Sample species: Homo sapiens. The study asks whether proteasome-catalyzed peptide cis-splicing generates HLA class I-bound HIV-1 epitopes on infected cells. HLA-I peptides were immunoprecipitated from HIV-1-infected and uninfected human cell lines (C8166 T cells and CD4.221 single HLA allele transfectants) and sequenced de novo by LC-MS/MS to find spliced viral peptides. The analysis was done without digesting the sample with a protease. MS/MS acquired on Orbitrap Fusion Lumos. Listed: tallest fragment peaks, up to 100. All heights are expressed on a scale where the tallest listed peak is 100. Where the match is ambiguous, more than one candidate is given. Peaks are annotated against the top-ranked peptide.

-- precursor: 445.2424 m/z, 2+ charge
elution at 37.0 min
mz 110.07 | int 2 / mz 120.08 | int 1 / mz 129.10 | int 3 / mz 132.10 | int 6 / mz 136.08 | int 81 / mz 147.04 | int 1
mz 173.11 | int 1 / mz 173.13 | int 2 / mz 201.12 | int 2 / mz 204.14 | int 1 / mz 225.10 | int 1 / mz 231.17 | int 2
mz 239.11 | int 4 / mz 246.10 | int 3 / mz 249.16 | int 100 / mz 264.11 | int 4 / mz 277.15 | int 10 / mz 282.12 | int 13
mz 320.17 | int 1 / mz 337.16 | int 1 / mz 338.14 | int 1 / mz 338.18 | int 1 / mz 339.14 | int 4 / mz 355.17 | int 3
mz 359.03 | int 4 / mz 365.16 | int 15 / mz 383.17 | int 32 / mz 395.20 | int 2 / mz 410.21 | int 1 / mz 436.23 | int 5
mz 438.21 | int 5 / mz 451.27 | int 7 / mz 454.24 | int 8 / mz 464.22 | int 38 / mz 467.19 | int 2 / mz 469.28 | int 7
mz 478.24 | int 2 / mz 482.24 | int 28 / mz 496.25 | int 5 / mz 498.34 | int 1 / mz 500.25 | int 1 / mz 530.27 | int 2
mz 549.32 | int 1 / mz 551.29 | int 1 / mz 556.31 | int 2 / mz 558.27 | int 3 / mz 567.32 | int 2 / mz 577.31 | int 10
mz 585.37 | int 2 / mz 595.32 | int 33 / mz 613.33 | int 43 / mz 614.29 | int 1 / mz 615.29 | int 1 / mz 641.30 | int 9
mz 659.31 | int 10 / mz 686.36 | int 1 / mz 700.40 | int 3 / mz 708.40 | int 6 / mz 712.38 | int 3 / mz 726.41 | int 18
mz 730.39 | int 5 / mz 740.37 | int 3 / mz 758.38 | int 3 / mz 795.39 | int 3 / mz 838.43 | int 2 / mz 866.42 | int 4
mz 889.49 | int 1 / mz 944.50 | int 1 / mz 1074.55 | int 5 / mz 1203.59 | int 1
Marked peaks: 249.16 -> a(2), 136.08 -> imm. Y, 613.33 -> y(6), 595.32 -> y(6)-H2O, 383.17 -> internal GSHT, 726.41 -> y(7), 282.12 -> internal GSH, 277.15 -> b(2), 659.31 -> b(6), 641.30 -> b(6)-H2O, 451.27 -> y(4)-H2O, 469.28 -> y(4), 132.10 -> y(1), 708.40 -> y(7)-H2O, 730.39 -> a(7), 239.11 -> internal HT, 264.11 -> internal GSH-H2O, 740.37 -> b(7)-H2O, 758.38 -> b(7), 558.27 -> b(5), 110.07 -> imm. H, 395.20 -> internal IGSH, 201.12 -> internal TV, 556.31 -> y(5), 530.27 -> a(5), 231.17 -> y(2), 173.13 -> internal TV-CO, 338.18 -> internal HTV, 225.10 -> internal SH, 320.17 -> internal HTV-H2O
Likeliest peptide: YIGSHTVL - 0.99
PTMs: none | Chemical formula: C41H64N10O12 | Precursor mass error: -0.3 ppm | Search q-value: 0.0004 | Source protein: UDP-glucose 4-epimerase (GALE, Q14376) | Species: Homo sapiens | Order taken from the database: none